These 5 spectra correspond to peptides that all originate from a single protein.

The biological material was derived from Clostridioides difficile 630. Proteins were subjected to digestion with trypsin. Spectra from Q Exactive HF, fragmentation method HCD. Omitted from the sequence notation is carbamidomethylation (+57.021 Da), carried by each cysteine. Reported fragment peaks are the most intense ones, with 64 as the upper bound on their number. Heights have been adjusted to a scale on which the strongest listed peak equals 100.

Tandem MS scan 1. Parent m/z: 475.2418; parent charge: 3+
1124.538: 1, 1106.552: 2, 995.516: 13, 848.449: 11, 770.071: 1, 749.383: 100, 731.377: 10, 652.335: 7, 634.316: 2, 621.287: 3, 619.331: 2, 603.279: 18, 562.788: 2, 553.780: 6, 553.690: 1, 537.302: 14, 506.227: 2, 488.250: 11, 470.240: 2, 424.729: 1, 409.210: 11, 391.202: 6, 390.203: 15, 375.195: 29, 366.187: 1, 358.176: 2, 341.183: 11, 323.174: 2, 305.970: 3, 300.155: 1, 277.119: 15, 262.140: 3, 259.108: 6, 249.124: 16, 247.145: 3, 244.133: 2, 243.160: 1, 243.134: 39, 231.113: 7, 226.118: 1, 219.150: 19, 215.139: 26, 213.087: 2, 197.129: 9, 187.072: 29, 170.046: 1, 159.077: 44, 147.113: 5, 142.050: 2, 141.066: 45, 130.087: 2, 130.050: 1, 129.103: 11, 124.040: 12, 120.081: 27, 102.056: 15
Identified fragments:
* 102.056 = imm. E
* 120.081 = imm. F
* 129.103 = y1-H2O
* 130.087 = y1-NH3
* 147.113 = y1
* 159.077 = a2
* 187.072 = b2
* 197.129 = VP internal
* 213.087 = PD internal
* 215.139 = EL-CO internal
* 219.150 = FV-CO internal
* 243.134 = EL internal
* 244.133 = y2-H2O
* 247.145 = FV internal
* 249.124 = EF-CO internal
* 259.108 = EF-H2O internal
* 262.140 = y2
* 277.119 = EF internal
* 300.155 = b3
* 341.183 = PDK internal
* 366.187 = y6-H2O++
* 375.195 = y6++
* 390.203 = LEF internal
* 391.202 = y3-H2O
* 409.210 = y3
* 424.729 = y7++
* 488.250 = PDKF internal
* 506.227 = DKFD internal
* 537.302 = y4
* 553.780 = y9-H2O++
* 562.788 = y9++
* 603.279 = PDKFD internal
* 619.331 = y10++
* 634.316 = y5-H2O
* 652.335 = y5
* 731.377 = y6-H2O
* 749.383 = y6
* 848.449 = y7
* 995.516 = y8
* 1106.552 = y9-H2O
Peptide: GELEFVPDKFDK - 0.99

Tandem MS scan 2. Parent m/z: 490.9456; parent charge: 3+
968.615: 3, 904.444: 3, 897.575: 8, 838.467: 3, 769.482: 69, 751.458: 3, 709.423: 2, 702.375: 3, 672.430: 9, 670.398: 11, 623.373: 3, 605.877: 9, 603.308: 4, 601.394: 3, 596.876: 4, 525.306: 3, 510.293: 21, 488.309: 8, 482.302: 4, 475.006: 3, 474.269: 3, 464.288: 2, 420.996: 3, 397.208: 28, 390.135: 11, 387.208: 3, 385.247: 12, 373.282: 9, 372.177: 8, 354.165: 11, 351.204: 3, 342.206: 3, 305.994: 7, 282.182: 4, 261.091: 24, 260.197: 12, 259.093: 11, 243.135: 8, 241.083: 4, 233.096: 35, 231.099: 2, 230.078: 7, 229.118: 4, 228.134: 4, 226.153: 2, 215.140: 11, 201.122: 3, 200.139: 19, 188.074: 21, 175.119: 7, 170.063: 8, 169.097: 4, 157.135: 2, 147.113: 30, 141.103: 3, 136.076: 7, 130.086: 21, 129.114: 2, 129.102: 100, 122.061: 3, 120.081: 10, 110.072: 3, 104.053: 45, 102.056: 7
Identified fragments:
* 102.056 = imm. E
* 104.053 = imm. M
* 129.102 = y1-H2O
* 130.086 = y1-NH3
* 141.103 = PA-CO internal
* 147.113 = y1
* 169.097 = PA internal
* 200.139 = AK internal
* 201.122 = ID-CO internal
* 215.140 = EL-CO internal
* 226.153 = KP internal
* 229.118 = ID internal
* 231.099 = EE-CO internal
* 233.096 = a2
* 241.083 = EE-H2O internal
* 243.135 = EL internal
* 259.093 = EE internal
* 260.197 = y2
* 261.091 = b2
* 282.182 = PAI internal
* 354.165 = EEL-H2O internal
* 372.177 = EEL internal
* 373.282 = y3
* 385.247 = y7++
* 390.135 = b3
* 397.208 = PAID internal
* 488.309 = y4
* 510.293 = PAIDI internal
* 596.876 = y11-H2O++
* 601.394 = y5
* 605.877 = y11++
* 623.373 = PAIDIL internal
* 670.398 = y12++
* 672.430 = y6
* 769.482 = y7
* 897.575 = y8
* 968.615 = y9
Peptide: MEELAKPAIDILK - 0.99

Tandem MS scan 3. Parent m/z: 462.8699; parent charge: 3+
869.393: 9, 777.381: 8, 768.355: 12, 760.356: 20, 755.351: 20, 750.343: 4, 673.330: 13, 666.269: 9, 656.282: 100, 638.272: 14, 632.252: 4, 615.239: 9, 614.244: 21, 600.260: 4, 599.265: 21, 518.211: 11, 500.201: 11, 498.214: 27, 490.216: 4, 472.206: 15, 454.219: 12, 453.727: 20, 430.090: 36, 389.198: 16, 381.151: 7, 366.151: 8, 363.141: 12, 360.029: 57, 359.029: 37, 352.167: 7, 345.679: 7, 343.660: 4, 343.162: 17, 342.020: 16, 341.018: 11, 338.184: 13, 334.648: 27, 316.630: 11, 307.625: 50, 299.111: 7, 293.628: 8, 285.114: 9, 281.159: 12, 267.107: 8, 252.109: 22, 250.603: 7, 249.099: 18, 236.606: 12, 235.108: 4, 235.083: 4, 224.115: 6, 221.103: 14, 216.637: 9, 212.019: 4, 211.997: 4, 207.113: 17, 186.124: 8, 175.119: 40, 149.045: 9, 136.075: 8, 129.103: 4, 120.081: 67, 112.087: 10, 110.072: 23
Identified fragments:
* 110.072 = imm. H
* 112.087 = imm. R-NH3
* 136.075 = imm. Y
* 175.119 = y1
* 224.115 = HN-CO internal
* 249.099 = b2-H2O
* 250.603 = b4-H2O++
* 252.109 = HN internal
* 267.107 = b2
* 307.625 = b5-H2O++
* 316.630 = b5++
* 338.184 = y2
* 363.141 = b3-H2O
* 366.151 = NHN internal
* 381.151 = b3
* 490.216 = a4
* 498.214 = y3
* 500.201 = b4-H2O
* 518.211 = b4
* 599.265 = y4
* 614.244 = b5-H2O
* 632.252 = b5
* 638.272 = y5-H2O
* 656.282 = y5
* 755.351 = y6
* 869.393 = y7
Peptide: EHNHNVGTCYR - 0.99

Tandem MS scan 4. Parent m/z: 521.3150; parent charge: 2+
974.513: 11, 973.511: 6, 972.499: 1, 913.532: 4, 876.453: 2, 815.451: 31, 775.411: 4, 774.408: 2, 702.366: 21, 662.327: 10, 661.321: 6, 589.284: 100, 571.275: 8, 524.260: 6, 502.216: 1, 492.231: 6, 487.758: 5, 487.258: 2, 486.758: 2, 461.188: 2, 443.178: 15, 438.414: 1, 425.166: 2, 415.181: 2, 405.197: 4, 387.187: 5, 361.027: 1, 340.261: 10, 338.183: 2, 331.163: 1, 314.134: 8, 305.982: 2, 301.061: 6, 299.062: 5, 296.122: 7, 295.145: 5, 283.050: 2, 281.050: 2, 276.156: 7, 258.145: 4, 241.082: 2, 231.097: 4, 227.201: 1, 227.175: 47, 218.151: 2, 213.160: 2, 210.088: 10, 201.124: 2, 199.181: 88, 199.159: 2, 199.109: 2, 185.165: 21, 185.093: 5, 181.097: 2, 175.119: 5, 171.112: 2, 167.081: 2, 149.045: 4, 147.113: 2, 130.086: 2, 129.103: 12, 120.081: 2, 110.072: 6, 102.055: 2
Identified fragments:
* 102.055 = imm. E
* 129.103 = y1-H2O
* 130.086 = y1-NH3
* 147.113 = y1
* 167.081 = PS-H2O internal
* 185.093 = PS internal
* 199.181 = a2
* 227.175 = b2
* 258.145 = y2-H2O
* 276.156 = y2
* 295.145 = y5++
* 296.122 = PSE-H2O internal
* 314.134 = PSE internal
* 340.261 = b3
* 387.187 = y3-H2O
* 405.197 = y3
* 443.178 = PSEE internal
* 492.231 = y4
* 571.275 = y5-H2O
* 589.284 = y5
* 702.366 = y6
* 815.451 = y7
Peptide: LIIIPSEEK - 0.99

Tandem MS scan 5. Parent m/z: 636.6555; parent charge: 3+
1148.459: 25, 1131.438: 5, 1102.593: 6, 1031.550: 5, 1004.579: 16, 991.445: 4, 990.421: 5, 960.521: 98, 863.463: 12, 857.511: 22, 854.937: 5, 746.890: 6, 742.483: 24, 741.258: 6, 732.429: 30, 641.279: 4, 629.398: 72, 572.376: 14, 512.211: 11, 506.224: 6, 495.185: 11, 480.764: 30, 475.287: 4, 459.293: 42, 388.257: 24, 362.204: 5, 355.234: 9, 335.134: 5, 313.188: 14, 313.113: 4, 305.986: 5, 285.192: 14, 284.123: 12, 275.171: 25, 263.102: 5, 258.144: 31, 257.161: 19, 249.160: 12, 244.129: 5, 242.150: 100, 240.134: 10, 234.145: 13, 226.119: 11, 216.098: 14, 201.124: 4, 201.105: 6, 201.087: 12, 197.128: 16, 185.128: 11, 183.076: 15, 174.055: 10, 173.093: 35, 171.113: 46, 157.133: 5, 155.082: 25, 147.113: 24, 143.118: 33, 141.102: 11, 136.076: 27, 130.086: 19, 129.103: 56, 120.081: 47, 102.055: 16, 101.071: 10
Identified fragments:
* 101.071 = imm. Q
* 102.055 = a1
* 120.081 = imm. F
* 129.103 = y1-H2O
* 130.086 = y1-NH3
* 143.118 = LG-CO internal
* 147.113 = y1
* 157.133 = IA-CO internal
* 171.113 = LG internal
* 173.093 = a2
* 183.076 = b2-H2O
* 185.128 = IA internal
* 201.087 = b2
* 216.098 = TN internal
* 242.150 = LQ internal
* 244.129 = DK internal
* 257.161 = y2-H2O
* 258.144 = y2-NH3
* 263.102 = FD internal
* 275.171 = y2
* 284.123 = b3-H2O
* 313.188 = ALQ internal
* 355.234 = LGIA internal
* 388.257 = y3
* 459.293 = y4
* 506.224 = DKFD internal
* 512.211 = b5-H2O
* 572.376 = y5
* 629.398 = y6
* 742.483 = y7
* 746.890 = y13++
* 857.511 = y8
* 1004.579 = y9
* 1148.459 = b10-H2O
Peptide: EATNNMDKFDLGIALQK - 0.99

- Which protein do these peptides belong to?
  Valine--tRNA ligase (valS, Q180A1).

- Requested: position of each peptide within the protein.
  EHNHNVGTCYR (340-350), MEELAKPAIDILK (367-379), GELEFVPDKFDK (381-392), EATNNMDKFDLGIALQK (626-642), LIIIPSEEK (759-767).

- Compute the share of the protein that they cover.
  The coverage comes to 62 of 888 residues, or 7%.